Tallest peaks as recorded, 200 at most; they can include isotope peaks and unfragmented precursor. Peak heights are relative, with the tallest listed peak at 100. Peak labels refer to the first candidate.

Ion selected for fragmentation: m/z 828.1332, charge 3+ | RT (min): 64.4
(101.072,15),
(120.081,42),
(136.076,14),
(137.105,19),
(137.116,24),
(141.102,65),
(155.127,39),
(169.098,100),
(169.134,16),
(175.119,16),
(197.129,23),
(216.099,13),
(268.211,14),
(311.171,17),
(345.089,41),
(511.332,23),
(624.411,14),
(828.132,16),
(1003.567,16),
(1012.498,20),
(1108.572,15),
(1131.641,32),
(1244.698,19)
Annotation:
y1 +K[Label:13C(6)15N(2)]	155.127
y2 +I	268.211
y5 +GSV	511.332
y6 +I	624.411
y9 +QNH	1003.567
y10 +Q	1131.641
y11 +I	1244.698
b2 +AP	169.098
b10	1012.498
y1-H2O	137.116
b11-NH3	1108.572
a2	141.102
prec+++	828.132
internal PV-CO	169.134
internal PV	197.129
internal NT	216.099
internal PVN	311.171
imm. Q	101.072
Best candidate: APVNTAELTDLLIQQNHIGSVIK[Label:13C(6)15N(2)]
Probability: 90%
Molecular formula: C103[13C]6H184N28[15N]2O35 | Calculated monoisotopic mass: 2481.3682 Da | Share of listed intensity explained: 79% | Bonds covered: 9 of 22 | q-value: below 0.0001 | Observed mass: 2481.378 Da | Order not fixed by the main ion series: A1-P2, V3-D10, Q15-H17, G19-V21

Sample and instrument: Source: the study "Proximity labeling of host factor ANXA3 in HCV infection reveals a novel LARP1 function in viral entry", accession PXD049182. The sample: organism: Homo sapiens; hepatitis C virus; strain: Huh7.5; material: cell lysate streptavidin pull-down; extract: biotinylated proteins, streptavidin enrichment, in-gel trypsin digest. The enzyme used for digestion was trypsin. MS/MS on Q Exactive, fragmentation by HCD.